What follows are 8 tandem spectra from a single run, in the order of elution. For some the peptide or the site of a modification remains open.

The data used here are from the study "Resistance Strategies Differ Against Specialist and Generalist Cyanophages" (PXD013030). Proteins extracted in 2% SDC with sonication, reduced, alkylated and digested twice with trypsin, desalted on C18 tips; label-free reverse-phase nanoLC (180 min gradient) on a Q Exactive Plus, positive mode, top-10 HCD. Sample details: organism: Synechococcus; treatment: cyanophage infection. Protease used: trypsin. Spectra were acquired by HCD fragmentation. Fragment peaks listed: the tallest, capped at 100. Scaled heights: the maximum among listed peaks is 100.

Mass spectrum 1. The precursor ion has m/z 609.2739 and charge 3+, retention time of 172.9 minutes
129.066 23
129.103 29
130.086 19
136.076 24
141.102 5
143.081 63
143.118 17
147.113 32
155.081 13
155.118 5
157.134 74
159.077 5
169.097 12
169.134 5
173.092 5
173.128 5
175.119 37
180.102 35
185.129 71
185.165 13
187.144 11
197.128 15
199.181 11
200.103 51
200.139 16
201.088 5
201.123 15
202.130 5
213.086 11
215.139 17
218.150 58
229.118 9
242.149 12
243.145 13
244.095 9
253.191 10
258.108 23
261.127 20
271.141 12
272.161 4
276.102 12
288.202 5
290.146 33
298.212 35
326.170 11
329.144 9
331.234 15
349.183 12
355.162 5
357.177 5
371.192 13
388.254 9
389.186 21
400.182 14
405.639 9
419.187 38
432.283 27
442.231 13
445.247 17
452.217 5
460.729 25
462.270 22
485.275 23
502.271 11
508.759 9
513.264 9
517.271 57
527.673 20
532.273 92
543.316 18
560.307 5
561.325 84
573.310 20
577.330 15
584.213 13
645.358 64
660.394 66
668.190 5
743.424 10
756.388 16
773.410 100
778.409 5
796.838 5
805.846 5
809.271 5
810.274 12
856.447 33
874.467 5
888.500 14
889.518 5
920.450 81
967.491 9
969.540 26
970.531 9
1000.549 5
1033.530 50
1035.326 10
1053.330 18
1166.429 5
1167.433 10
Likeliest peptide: AAGAELAGDEDLVETIAK plus an iron(III) ion in place of three protons (+52.911 Da), site not determined
Certainty: 0.90
Peak identities: y1 at 147.113; y2 at 218.150; y3 at 331.234; y4 at 432.283; y5 at 561.325; y6 at 660.394; y8 at 888.500; b2 at 143.081; b3 at 200.103; b4 at 271.141; b5 at 400.182; b6 at 513.264; b9 at 809.271; b11 at 1053.330; b12 at 1166.429; y1-H2O at 129.103; y1-NH3 at 130.086; y2-H2O at 200.139; y2-NH3 at 201.123; y5-H2O at 543.316; y5-H2O 2+ at 272.161; b11-H2O at 1035.326; a4 at 243.145; a6 at 485.275; int LAG at 242.149; int GAE at 258.108; int AGAE at 329.144; int GAEL at 371.192

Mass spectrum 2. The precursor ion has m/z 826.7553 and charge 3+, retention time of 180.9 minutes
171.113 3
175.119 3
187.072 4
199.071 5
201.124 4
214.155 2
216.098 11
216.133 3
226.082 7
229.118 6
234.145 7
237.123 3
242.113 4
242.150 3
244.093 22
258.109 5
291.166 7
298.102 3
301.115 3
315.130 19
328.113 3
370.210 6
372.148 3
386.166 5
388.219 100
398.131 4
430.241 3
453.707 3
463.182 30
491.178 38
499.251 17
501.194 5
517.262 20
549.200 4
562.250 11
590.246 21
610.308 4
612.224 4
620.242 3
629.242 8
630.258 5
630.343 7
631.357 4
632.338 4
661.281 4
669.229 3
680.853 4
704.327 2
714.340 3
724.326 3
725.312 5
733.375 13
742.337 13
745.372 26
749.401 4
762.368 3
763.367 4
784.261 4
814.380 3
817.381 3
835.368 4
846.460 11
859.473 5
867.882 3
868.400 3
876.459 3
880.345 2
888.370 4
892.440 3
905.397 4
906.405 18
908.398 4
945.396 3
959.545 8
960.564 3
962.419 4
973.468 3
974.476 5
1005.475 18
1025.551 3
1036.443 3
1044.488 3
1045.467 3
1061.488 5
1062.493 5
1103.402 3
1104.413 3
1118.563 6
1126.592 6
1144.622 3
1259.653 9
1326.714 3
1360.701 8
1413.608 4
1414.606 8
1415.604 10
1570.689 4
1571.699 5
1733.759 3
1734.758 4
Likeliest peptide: KAM[Oxidation]LEDMAVLTN[Deamidated]GQLITEDAGLK
Certainty: 0.90
Elemental formula: C105H180N26O38S2
Backbone bonds with an ion: 10 of 22
Peak identities: y7 at 733.375; y8 at 846.460; y9 at 959.545; y11 at 1144.622; y12 at 1259.653; y13 at 1360.701; y13 2+ at 680.853; b6 at 704.327; b7 at 835.368; b8 at 906.405; b8 2+ at 453.707; b9 at 1005.475; b10 at 1118.563; b11 2+ at 610.308

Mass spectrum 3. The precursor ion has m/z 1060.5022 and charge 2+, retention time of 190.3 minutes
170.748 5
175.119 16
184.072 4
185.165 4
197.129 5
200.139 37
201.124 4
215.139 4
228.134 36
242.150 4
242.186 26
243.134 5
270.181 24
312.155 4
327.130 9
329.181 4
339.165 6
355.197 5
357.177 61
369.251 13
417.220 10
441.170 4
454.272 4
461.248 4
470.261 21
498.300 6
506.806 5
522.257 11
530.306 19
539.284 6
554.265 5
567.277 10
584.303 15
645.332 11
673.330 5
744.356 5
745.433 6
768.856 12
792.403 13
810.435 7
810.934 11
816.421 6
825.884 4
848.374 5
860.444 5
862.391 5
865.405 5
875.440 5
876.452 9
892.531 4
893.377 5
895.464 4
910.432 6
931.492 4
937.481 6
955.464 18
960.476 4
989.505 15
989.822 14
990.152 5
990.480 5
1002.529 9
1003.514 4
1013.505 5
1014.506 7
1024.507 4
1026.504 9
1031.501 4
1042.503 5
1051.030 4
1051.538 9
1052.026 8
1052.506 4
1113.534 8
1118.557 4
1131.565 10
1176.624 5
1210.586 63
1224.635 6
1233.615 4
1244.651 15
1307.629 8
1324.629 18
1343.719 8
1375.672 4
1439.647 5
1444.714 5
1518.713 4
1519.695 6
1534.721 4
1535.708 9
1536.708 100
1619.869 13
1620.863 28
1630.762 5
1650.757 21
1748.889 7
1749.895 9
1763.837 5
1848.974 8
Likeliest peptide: [Carbamidomethyl]-GLELNPDNPSAYFDLGNAR
Certainty: 0.65
Peak identities: y1 at 175.119; y4 at 417.220; y5 at 530.306; y6 at 645.332; y7 at 792.403; y8 at 955.464; y9 at 1026.504; y10 at 1113.534; y11 at 1210.586; y12 at 1324.629; y13 at 1439.647; y14 at 1536.708; y14 2+ at 768.856; y15 at 1650.757; y15 2+ at 825.884; y16 at 1763.837; b2 at 228.134; b3 at 357.177; b4 at 470.261; b5 at 584.303; b8 at 910.432; y14-NH3 at 1519.695; b3-H2O at 339.165; b5-NH3 at 567.277; a2 at 200.139; a3 at 329.181; int LE-CO at 215.139; int LE at 243.134; int NPD at 327.130; int NPDN at 441.170

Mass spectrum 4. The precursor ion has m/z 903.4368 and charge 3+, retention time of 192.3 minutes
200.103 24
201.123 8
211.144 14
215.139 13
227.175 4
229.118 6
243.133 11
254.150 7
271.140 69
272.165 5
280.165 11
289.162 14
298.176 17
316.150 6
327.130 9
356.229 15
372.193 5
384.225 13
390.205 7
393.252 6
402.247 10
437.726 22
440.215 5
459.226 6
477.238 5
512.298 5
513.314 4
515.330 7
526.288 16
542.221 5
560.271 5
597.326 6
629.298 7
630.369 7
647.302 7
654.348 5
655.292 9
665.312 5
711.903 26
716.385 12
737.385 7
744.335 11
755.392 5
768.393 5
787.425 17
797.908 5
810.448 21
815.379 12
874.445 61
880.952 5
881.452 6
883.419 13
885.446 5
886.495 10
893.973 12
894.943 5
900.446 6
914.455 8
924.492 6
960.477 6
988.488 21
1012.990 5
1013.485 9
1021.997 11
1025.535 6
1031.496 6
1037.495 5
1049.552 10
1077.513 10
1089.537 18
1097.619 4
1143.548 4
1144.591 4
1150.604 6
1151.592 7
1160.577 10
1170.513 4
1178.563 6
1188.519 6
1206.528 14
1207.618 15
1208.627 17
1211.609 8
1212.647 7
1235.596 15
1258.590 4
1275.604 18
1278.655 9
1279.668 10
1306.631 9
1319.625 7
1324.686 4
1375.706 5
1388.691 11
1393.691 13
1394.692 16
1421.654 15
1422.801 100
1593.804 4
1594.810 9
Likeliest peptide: EIFSTSPGGDSGAILDATNPM[Oxidation]DLINR with an M+1 precursor
Certainty: 0.95
Elemental formula: C114H183N31O43S
Backbone bonds with an ion: 14 of 25
Peak identities: y2 at 289.162; y3 at 402.247; y4 at 515.330; y7 at 874.445; y7 2+ at 437.726; y8 at 988.488; y9 at 1089.537; y10 at 1160.577; y11 at 1275.604; y12 at 1388.691; y20 2+ at 1021.997; b2 at 243.133; b3 at 390.205; b4 at 477.238; b6 at 665.312; b13 at 1206.528; b14 at 1319.625; y7-CH4SO at 810.448; y8-CH4SO at 924.492; y9-CH4SO at 1025.535; y10-NH3 at 1143.548; y11-CH4SO at 1211.609; y11-NH3 at 1258.590; y11-H2O 2+ at 629.298; y12-CH4SO at 1324.686; y20-H2O 2+ at 1012.990; y20-NH3 2+ at 1013.485; b3-H2O at 372.193; b4-H2O at 459.226; b5-H2O at 560.271; b6-H2O at 647.302; b13-H2O at 1188.519; a2 at 215.139; int PGGD at 327.130

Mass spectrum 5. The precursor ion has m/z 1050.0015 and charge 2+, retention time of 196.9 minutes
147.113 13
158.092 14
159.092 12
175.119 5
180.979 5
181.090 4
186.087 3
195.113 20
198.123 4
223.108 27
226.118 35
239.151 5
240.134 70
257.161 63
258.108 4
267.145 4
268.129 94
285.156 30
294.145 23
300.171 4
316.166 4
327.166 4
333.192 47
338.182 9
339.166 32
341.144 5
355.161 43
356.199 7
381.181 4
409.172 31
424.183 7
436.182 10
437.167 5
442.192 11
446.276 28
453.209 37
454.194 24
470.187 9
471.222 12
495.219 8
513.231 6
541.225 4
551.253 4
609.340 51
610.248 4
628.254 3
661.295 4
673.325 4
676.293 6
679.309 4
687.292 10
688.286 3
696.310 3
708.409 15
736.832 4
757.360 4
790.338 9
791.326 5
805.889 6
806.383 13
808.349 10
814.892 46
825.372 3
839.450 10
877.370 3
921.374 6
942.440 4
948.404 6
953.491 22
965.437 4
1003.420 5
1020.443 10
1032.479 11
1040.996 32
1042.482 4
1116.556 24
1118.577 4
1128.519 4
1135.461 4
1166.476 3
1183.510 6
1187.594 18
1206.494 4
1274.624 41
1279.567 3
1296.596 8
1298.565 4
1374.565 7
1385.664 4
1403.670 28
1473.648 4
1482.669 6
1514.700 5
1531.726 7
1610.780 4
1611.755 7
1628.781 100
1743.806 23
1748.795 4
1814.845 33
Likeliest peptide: not identified

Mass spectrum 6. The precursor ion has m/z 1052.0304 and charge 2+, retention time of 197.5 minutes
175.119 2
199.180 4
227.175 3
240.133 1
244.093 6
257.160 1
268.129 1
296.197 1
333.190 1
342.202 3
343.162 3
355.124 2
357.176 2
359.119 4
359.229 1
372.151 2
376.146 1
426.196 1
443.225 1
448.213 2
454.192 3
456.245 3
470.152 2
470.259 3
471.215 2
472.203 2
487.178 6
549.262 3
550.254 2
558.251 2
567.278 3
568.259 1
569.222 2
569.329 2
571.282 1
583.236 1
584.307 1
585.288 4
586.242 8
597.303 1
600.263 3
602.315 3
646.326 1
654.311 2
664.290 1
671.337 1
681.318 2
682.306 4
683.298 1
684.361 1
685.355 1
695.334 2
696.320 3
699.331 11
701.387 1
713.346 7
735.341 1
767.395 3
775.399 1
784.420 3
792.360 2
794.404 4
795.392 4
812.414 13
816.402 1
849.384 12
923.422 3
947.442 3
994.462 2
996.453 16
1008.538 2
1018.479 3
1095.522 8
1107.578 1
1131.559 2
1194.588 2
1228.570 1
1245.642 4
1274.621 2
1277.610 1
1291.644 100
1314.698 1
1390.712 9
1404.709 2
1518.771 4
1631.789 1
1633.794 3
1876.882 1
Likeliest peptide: LIDQDQVPVVFGGWTS[Formyl]ASR
Certainty: 0.75
Competing matches: LIDQDQVPVVFGGWTSAS[Formyl]R (0.10)
The site of the modification is ambiguous.
Peak identities for the leading candidate: y1 at 175.119; y3 at 333.190; y4 at 448.213; y5 at 549.262; y6 at 735.341; y7 at 792.360; y8 at 849.384; y9 at 996.453; y10 at 1095.522; y11 at 1194.588; y12 at 1291.644; y12 2+ at 646.326; y13 at 1390.712; y14 at 1518.771; y15 at 1633.794; y17 at 1876.882; b2 at 227.175; b3 at 342.202; b4 at 470.259; b5 at 585.288; b6 at 713.346; b7 at 812.414; b9 at 1008.538; y12-NH3 at 1274.621; b5-H2O at 567.278; b5-NH3 at 568.259; b6-H2O at 695.334; b6-NH3 at 696.320; b7-H2O at 794.404; b7-NH3 at 795.392; a2 at 199.180; a6 at 685.355; a7 at 784.420; int DQ at 244.093; int VPV at 296.197; int DQV at 343.162; int IDQ at 357.176; int DQD at 359.119; int QDQ at 372.151; int IDQD at 472.203; int DQDQ at 487.178

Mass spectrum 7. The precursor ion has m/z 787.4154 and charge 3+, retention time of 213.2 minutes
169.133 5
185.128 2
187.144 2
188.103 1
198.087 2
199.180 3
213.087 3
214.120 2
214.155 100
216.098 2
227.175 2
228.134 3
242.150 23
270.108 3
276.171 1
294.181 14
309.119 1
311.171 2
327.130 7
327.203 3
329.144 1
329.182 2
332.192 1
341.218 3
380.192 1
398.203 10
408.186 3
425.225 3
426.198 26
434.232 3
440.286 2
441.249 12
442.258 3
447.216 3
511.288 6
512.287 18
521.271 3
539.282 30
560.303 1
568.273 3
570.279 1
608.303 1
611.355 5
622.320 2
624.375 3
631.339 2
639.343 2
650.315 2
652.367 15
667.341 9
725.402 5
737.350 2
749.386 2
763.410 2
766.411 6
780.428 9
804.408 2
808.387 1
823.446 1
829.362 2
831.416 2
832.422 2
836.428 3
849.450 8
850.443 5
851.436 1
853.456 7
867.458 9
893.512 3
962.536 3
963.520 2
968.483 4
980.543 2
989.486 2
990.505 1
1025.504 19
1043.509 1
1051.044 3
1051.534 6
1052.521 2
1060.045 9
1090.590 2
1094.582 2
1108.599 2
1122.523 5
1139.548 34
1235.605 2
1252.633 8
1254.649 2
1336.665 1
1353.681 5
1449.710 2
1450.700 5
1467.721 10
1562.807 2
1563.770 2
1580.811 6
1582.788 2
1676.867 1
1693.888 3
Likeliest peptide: [Carbamidomethyl]-ALPDGGVIINTLNGDQNVAFFK
Certainty: 0.60
Peak identities: y2 at 294.181; y3 at 441.249; y4 at 512.287; y5 at 611.355; y6 at 725.402; y7 at 853.456; y8 at 968.483; y9 at 1025.504; y10 at 1139.548; y10 2+ at 570.279; y11 at 1252.633; y12 at 1353.681; y13 at 1467.721; y14 at 1580.811; y15 at 1693.888; y20 2+ at 1060.045; b2 at 242.150; b6 at 568.273; b7 at 667.341; b8 at 780.428; b9 at 893.512; b11 at 1108.599; y2-H2O at 276.171; y7-NH3 at 836.428; y10-NH3 at 1122.523; y11-NH3 at 1235.605; y12-NH3 at 1336.665; y13-H2O at 1449.710; y13-NH3 at 1450.700; y14-H2O at 1562.807; y14-NH3 at 1563.770; y15-NH3 at 1676.867; y20-H2O 2+ at 1051.044; y20-NH3 2+ at 1051.534; b11-H2O at 1090.590; a2 at 214.155; a7 at 639.343; int NT-CO at 188.103; int NT-H2O at 198.087; int II-CO at 199.180; int PD at 213.087; int NV at 214.120; int NT at 216.098; int II at 227.175; int IN at 228.134; int PDG at 270.108; int INT-H2O at 311.171; int PDGG at 327.130; int GGVI at 327.203; int DGGV at 329.144; int INT at 329.182; int IIN at 341.218; int PDGGV at 426.198; int VIIN at 440.286; int PDGGVI at 539.282

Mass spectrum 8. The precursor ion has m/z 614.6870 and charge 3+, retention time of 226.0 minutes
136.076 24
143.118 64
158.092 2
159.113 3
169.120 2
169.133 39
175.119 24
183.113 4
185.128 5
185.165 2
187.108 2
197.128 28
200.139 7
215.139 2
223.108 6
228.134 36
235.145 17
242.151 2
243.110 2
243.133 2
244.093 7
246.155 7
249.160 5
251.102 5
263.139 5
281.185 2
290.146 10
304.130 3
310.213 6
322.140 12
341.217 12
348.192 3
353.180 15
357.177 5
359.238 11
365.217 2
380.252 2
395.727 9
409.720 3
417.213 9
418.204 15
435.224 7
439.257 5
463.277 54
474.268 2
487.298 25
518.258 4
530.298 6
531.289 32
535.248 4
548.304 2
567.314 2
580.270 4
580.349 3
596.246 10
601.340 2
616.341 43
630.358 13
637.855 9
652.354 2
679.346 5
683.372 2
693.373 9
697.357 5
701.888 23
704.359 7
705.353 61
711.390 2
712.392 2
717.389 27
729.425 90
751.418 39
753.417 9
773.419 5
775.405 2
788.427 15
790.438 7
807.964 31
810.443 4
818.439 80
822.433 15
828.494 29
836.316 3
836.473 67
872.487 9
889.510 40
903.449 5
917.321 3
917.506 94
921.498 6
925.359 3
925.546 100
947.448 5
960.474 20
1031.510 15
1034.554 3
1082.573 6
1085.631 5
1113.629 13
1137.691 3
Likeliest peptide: INLVQDLVPILEQVAR, carrying a sodium ion in place of a proton (+21.982 Da) at an undetermined site
Certainty: 0.90
Peak identities: y1 at 175.119; y2 at 246.155; y7 at 828.494; y8 at 925.546; y8 2+ at 463.277; y10 at 1137.691; y11 2+ at 637.855; y12 2+ at 701.888; y13 2+ at 751.418; y14 2+ at 807.964; b2 at 228.134; b3 at 341.217; b6 at 705.353; b7 at 818.439; b8 at 917.506; y1-NH3 at 158.092; y12-NH3 2+ at 693.373; a2 at 200.139; a7 at 790.438; a8 at 889.510; int VP-CO at 169.133; int VP at 197.128; int LE-CO at 215.139; int LE at 243.133; int D[Cation:Na]L at 251.102; int LVP at 310.213; int EQV at 357.177